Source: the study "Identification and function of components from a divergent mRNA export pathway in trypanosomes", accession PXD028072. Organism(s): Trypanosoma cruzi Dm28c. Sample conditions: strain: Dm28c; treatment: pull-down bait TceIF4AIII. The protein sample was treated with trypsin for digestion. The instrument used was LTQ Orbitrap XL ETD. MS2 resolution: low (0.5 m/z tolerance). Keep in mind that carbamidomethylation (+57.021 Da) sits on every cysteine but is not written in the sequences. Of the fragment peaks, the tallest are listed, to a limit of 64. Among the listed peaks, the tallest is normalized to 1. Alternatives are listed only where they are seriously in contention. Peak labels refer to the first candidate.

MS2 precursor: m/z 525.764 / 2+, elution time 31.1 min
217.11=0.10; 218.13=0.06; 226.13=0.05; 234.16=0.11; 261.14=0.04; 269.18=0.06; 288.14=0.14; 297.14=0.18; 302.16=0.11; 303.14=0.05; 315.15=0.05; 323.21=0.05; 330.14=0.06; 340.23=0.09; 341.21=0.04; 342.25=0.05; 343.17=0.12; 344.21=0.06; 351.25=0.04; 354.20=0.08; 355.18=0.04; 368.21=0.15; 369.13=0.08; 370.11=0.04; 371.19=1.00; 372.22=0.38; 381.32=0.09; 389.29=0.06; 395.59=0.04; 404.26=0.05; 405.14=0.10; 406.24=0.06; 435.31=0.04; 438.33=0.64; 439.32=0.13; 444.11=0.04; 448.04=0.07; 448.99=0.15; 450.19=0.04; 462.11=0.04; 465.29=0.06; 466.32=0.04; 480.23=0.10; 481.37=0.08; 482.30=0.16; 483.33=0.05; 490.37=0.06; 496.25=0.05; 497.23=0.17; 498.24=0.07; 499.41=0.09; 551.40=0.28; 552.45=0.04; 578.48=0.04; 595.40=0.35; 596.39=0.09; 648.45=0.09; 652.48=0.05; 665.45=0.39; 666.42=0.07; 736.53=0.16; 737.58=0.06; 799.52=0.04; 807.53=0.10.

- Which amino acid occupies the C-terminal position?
  K (lysine).

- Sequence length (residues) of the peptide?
  Residues: 10.

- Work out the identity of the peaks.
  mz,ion
217.11,y(2)-NH3
226.13,b(2)-H2O
234.16,y(2)
297.14,b(3)-H2O
315.15,b(3)
368.21,b(4)-H2O
381.32,y(3)
404.26,y(8)++
438.33,y(4)
439.32,y(4) isotope
482.30,b(5)-H2O
551.40,y(5)
552.45,y(5) isotope
595.40,b(6)-H2O
648.45,y(6)-NH3
652.48,b(7)-H2O
665.45,y(6)
666.42,y(6) isotope
736.53,y(7)
737.58,y(7) isotope
799.52,b(8)-H2O
807.53,y(8)

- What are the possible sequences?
  ENAANIGFSK (confidence 99%)

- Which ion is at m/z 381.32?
  The ion y(3) accounts for m/z 381.32: the last 3 residues (FSK), charge 1+.

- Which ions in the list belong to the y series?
  y2, y3, y4, y5, y6, y7 and y8.

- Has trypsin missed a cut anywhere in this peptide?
  No.